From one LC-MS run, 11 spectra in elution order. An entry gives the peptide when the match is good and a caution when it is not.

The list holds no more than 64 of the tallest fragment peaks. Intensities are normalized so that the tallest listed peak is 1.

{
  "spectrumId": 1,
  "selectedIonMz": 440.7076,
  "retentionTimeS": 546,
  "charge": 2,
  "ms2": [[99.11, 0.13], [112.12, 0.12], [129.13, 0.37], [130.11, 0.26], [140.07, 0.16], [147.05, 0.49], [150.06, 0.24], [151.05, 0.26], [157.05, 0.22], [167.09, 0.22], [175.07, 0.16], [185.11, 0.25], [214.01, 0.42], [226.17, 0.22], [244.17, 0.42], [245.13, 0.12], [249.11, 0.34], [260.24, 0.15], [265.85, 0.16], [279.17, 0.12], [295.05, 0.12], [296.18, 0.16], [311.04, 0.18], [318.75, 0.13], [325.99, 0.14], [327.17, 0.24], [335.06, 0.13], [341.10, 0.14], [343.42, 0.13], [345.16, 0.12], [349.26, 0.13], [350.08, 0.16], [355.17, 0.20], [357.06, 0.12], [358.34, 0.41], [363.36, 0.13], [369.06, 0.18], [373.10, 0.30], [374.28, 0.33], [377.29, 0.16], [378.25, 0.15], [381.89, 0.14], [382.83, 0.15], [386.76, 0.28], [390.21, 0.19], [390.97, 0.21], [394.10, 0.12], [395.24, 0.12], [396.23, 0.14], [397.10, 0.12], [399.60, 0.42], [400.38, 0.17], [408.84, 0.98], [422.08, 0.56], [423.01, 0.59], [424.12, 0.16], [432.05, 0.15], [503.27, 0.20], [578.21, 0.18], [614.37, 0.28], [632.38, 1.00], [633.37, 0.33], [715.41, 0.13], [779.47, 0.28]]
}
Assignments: y1 147.05, y2 260.24, y3 374.28, y4 503.27, y5 632.38, y6 779.47, y6(2+) 390.21, b2 249.11, y1-18 129.13, y5-18 614.37, a3 350.08, y5 M+1 633.37
Hits:
1. TM[Oxidation]EENLK: 0.95
Matched intensity: 27%
Backbone bonds with an ion: 6 of 6

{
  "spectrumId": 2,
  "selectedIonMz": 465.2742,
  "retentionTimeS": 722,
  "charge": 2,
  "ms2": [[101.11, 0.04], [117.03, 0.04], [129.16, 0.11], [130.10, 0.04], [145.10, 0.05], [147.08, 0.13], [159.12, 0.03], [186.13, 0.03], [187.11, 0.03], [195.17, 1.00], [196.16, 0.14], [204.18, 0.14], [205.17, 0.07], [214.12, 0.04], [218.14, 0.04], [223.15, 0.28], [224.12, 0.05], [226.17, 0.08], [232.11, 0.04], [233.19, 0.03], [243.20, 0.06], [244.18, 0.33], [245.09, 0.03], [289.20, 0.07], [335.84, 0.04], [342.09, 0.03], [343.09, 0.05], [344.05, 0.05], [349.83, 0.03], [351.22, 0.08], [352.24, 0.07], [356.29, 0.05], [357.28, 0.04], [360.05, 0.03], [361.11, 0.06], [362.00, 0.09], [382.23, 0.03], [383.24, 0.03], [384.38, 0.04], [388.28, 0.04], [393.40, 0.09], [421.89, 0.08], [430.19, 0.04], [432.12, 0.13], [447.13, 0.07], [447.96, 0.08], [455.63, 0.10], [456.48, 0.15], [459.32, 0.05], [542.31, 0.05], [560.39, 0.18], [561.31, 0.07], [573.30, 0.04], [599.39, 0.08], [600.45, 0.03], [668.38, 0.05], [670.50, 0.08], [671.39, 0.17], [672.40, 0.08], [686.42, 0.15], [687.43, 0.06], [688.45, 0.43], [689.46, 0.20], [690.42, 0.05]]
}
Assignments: y1 147.08, y2 218.14, y4(2+) 223.15, y5 573.30, y6 686.42, b2 244.18, b5 599.39, y1-18 129.16, b2-18 226.17, precursor-18(2+) 456.48, b5 M+1 600.45, y6 M+1 687.43
Hits:
1. ENLKNIAK: 0.55

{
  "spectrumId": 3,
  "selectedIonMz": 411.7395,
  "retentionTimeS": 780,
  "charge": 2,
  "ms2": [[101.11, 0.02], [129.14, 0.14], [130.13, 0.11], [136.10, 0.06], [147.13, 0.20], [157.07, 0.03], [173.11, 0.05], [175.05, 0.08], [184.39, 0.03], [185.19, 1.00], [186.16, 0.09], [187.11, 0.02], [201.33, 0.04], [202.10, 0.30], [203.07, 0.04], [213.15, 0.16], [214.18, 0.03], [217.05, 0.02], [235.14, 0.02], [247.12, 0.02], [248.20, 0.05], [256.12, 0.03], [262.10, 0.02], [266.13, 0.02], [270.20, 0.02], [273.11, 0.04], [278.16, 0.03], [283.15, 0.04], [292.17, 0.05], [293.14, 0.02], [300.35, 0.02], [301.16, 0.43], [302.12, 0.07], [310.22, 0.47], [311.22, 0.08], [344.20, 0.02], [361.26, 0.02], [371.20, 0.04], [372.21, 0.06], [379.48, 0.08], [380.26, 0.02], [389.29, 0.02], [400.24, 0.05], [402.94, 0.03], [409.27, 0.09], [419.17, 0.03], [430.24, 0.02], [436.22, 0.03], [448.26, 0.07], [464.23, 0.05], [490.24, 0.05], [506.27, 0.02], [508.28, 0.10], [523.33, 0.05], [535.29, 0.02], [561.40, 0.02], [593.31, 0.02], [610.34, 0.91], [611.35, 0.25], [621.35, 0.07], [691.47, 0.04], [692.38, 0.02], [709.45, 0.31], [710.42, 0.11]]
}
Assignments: y1 147.13, y2 310.22, y3 409.27, y4 523.33, y5 610.34, y6 709.45, b2 213.15, b3 300.35, y1-18 129.14, y2-18 292.17, y4-17 506.27, y5-17 593.31, y6-18 691.47, a2 185.19, imm. Y 136.10, y5 M+1 611.35, y6 M+1 710.42
Hits:
1. LVSNVYK: 0.98
Matched intensity: 60%
Backbone bonds with an ion: 6 of 6

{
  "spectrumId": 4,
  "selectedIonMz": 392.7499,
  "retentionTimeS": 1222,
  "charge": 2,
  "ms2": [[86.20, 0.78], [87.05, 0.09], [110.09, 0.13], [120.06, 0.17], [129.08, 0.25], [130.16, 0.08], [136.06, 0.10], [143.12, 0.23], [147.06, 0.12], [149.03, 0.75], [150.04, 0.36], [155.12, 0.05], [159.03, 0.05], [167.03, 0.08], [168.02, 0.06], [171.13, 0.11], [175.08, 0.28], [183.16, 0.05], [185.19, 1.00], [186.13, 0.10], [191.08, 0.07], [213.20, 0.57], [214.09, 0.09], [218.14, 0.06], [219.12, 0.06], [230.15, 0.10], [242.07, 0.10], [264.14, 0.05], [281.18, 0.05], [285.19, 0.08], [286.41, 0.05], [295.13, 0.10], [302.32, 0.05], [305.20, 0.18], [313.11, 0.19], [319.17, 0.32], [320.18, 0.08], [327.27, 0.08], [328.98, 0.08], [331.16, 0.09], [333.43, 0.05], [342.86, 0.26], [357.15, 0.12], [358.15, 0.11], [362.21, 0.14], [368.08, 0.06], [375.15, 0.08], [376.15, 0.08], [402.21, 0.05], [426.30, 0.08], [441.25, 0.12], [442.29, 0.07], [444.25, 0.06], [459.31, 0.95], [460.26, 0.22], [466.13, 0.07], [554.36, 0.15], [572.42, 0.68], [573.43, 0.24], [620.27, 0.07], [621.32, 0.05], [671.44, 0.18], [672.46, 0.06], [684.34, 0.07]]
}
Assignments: y1 147.06, y4 444.25, y5 572.42, y6 671.44, b2 213.20, y1-18 129.08, y2-18 230.15, y4-18 426.30, y5-18 554.36, b6-18 620.27, a2 185.19, a3 313.11, y5 M+1 573.43, y6 M+1 672.46
Hits:
1. LVQVPTK: 0.65

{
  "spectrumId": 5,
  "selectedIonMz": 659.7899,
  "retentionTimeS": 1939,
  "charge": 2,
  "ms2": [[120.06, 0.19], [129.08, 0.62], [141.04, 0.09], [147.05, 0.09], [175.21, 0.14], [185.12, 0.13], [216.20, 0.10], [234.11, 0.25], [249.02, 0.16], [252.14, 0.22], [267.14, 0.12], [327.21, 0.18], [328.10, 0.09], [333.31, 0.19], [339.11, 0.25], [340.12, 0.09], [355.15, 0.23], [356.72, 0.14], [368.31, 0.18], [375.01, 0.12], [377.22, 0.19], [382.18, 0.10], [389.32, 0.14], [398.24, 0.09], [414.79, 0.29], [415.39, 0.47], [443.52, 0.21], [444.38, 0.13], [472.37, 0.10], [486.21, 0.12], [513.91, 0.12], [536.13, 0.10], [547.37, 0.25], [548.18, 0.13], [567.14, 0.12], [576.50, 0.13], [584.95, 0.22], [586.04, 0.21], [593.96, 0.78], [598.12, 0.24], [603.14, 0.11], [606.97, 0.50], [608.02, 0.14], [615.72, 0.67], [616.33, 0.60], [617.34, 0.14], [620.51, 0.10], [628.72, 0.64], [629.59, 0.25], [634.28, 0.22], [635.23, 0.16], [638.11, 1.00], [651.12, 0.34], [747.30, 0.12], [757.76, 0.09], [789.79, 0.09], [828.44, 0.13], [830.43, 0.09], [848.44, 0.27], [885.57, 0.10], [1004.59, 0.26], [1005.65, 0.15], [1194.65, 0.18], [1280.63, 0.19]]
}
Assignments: -
Hits: no reliable match

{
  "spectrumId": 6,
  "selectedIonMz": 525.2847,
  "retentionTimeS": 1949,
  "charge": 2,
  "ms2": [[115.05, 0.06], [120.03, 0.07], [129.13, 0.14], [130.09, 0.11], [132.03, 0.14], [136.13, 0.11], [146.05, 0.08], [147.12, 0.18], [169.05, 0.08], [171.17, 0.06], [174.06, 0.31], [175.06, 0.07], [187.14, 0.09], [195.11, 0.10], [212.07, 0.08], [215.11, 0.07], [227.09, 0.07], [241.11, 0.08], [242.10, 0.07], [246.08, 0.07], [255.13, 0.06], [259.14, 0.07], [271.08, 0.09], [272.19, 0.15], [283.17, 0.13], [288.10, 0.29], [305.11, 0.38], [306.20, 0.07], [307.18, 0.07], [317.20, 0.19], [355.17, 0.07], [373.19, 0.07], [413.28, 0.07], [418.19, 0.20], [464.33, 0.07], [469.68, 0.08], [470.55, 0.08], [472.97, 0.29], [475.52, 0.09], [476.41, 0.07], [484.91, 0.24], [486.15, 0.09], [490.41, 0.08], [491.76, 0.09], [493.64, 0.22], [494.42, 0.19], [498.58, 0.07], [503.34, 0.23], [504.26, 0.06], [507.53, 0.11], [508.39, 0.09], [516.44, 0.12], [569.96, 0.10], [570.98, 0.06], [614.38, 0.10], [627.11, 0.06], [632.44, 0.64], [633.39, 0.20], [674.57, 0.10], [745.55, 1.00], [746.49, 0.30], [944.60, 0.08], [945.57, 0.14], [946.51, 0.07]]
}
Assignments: -
Hits: unidentified

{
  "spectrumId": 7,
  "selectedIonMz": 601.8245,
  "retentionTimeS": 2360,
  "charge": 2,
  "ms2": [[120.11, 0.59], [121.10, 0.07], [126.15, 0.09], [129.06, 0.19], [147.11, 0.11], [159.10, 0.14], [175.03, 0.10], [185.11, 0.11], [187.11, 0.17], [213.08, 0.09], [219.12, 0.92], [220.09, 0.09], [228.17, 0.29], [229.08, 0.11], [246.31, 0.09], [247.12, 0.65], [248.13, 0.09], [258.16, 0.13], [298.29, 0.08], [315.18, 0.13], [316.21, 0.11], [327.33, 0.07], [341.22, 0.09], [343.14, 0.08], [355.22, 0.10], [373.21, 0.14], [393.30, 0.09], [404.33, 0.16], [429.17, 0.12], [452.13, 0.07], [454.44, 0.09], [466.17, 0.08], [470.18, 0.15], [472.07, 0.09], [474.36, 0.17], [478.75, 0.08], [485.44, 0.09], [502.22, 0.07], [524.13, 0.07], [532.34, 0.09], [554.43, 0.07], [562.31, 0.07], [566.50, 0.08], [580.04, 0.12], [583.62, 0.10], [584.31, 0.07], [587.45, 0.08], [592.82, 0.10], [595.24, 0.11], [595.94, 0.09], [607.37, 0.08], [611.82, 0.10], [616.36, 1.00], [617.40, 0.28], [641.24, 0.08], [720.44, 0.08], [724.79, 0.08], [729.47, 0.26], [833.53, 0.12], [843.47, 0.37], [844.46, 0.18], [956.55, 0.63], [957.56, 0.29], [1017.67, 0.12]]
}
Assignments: y1 147.11, y4 404.33, y6 616.36, y7 729.47, y8 843.47, y9 956.55, b2 247.12, b4 474.36, b5 587.45, y1-18 129.06, y3-18 315.18, y5-17 502.22, a2 219.12, precursor-18(2+) 592.82, y6 M+1 617.40, y8 M+1 844.46, y9 M+1 957.56
Hits:
1. FVINIPDAADK: 0.95
Matched intensity: 52%
Backbone bonds with an ion: 6 of 10

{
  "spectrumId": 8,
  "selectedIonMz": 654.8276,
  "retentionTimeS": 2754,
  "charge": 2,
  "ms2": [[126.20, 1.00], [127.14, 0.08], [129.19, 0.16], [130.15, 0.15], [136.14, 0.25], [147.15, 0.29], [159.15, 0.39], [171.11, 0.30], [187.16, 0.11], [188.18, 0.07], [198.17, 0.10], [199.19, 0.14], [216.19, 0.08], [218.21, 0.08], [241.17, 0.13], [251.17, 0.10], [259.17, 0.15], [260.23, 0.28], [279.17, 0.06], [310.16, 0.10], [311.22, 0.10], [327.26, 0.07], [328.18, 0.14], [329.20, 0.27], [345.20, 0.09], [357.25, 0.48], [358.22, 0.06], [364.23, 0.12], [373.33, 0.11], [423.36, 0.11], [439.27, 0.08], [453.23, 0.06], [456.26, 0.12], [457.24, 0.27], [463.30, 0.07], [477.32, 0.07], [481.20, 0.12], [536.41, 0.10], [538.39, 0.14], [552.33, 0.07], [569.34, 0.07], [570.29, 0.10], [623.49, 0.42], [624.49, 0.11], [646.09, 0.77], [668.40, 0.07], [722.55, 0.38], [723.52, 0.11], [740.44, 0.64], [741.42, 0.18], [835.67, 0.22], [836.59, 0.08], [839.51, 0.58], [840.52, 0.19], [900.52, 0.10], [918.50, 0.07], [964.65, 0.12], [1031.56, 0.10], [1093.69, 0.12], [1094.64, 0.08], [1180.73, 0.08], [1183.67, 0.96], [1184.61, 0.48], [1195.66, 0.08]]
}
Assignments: -
Hits: no reliable match

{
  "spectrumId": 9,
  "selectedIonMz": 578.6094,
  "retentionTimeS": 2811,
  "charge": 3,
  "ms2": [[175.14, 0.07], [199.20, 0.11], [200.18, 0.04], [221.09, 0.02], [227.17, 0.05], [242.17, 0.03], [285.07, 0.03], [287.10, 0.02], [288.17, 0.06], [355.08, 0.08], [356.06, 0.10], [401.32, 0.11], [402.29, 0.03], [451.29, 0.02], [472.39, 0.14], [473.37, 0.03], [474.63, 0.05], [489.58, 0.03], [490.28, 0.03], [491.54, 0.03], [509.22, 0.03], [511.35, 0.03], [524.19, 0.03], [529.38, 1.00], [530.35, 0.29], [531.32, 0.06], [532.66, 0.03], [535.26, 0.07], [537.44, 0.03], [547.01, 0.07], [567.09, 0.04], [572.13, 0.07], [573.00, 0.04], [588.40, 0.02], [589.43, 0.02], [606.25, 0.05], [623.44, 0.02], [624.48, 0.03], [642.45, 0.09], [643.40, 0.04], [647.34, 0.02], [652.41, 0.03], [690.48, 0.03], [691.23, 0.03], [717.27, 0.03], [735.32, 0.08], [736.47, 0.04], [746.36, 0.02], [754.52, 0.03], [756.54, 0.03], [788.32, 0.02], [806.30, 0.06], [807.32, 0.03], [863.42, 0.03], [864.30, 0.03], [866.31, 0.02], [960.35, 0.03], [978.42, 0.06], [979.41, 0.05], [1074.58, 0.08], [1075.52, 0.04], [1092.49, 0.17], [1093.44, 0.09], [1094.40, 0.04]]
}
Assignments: -
Hits: unidentified

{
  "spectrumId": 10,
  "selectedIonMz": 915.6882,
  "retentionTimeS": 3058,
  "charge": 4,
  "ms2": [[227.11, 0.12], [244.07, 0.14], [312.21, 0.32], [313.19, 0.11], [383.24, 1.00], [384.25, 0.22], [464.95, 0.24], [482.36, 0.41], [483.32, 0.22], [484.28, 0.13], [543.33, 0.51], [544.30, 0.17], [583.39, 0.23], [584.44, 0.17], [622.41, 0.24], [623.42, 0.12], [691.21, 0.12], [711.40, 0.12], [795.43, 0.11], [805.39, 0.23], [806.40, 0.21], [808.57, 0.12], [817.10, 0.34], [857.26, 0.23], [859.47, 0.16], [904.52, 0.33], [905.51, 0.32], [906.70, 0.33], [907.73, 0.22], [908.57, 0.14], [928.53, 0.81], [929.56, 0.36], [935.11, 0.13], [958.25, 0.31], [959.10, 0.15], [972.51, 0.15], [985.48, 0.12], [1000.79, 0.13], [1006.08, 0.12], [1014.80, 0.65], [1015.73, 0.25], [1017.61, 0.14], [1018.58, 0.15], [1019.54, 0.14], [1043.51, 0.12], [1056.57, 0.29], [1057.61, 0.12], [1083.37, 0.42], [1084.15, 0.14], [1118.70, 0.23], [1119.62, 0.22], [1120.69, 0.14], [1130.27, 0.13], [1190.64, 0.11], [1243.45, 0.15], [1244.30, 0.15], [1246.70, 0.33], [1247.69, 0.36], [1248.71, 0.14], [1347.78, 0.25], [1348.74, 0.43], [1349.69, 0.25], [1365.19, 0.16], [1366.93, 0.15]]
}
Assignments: y8 928.53, y8(2+) 464.95, y15(2+) 817.10, b6 583.39, b10 985.48, b11 1056.57, b19(2+) 958.25, b20(2+) 1014.80, b26(3+) 857.26, b27(2+) 1366.93, b22-18(2+) 1118.70, b24-18(2+) 1190.64, b25-18(2+) 1247.69, y8 M+1 929.56, b11 M+1 1057.61
Hits:
1. ALHM[Oxidation]GGDTSVAPFKDGSLNIPESGNGYPDILDEAR: 0.90
Matched intensity: 30%
Backbone bonds with an ion: 7 of 34

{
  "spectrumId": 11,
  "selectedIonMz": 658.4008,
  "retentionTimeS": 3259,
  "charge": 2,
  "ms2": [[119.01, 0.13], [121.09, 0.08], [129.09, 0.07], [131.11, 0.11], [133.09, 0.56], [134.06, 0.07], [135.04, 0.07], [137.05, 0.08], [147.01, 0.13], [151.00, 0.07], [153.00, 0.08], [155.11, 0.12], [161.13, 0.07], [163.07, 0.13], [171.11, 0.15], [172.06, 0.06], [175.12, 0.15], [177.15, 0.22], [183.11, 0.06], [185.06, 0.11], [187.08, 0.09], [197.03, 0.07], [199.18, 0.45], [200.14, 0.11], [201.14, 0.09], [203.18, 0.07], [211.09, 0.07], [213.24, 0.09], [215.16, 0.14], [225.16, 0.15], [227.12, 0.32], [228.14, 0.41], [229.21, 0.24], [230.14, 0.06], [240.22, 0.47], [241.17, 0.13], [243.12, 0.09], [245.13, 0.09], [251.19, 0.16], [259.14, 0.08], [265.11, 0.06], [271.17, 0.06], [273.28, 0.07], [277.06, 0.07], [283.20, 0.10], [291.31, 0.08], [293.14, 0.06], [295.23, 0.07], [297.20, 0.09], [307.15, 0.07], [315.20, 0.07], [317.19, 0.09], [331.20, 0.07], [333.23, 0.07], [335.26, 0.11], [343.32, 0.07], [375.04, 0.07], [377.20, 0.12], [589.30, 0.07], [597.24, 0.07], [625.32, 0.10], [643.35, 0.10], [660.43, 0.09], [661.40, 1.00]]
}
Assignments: -
Hits: unassigned

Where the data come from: Sample details: organism: Ruminiclostridium cellulolyticum + Desulfovibrio vulgaris + Methanospirillum hungatei + Methanosaeta concilii; strain: H10 + Hildenborough + JF-1 + GP6; material: cells (quad-culture cell pellet); medium: modified VM medium with 10 g/L cellulose. Proteins were proteolysed with trypsin. Acquisition details: instrument LTQ Orbitrap Elite, fragmentation HCD. MS2 resolution: low (0.5 m/z tolerance).